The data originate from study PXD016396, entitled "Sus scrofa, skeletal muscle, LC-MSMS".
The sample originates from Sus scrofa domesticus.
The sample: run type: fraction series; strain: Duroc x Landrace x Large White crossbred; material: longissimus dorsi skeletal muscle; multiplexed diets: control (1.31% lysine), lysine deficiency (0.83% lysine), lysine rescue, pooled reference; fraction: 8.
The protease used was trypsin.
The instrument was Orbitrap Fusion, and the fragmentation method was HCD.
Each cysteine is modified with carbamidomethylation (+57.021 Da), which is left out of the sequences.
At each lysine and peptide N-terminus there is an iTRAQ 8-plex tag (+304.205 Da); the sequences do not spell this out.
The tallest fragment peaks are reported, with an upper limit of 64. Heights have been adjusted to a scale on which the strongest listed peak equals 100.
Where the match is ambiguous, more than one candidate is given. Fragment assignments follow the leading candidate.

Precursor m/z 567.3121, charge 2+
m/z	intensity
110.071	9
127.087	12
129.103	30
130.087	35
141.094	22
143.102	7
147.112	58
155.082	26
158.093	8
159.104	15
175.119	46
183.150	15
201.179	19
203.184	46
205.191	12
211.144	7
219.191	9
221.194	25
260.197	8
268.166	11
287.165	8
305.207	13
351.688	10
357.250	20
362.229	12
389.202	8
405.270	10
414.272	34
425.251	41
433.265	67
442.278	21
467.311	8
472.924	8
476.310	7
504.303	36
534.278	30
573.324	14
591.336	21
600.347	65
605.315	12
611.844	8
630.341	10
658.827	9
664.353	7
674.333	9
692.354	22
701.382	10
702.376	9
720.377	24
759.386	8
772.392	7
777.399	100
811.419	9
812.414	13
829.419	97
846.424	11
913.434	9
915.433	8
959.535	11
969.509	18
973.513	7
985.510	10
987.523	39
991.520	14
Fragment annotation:
ion	m/z
y6+	600.347
y1+	175.119
y4-NH3+	425.251
b3+	534.278
b5+	692.354
y4+	442.278
b1+	362.229
b4+	605.315
PGL internal	268.166
b7+	846.424
b5-H2O+	674.333
y1-NH3+	158.093
y8+	772.392
a5+	664.353
What it could be:
1. GGDASPGLR, 98%
Mods: only the fixed ones
Mass error: -4.1 ppm
Cleavages seen: 6 of 8
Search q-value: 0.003
Measured neutral mass: 1132.610 Da
Residues whose order the peaks leave open: G2-D3, P6-G7